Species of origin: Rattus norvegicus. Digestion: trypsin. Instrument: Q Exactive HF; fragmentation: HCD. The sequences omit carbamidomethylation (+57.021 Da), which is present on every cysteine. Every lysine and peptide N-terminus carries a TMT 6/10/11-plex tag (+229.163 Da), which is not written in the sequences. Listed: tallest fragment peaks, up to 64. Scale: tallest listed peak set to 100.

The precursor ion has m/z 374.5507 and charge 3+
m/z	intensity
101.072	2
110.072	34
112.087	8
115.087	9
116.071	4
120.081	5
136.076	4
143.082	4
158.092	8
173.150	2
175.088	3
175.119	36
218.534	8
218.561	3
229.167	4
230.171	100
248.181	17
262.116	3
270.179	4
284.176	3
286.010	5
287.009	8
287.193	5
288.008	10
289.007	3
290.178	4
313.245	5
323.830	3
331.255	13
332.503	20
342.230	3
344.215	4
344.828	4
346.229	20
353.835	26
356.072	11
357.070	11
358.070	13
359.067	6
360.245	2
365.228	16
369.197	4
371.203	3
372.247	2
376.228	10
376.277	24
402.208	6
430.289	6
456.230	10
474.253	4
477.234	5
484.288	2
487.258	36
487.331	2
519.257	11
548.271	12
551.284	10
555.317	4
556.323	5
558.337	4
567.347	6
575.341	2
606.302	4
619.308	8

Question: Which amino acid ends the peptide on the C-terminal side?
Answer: Arginine, written R.

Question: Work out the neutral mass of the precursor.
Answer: 1120.630 Da, from (m/z − 1.00728) × 3.

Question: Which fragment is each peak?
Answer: 175.119 (y1+ +R), 369.197 (y3+ +GH), 456.230 (y4+ +S), 430.289 (b2+ +LS), 567.347 (b3+ +H), 284.176 (b3++), 158.092 (y1-NH3+), 110.072 (imm. H), 112.087 (imm. R-NH3), 230.171 (tag ion)

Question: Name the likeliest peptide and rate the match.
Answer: LSHVSGHR (strong)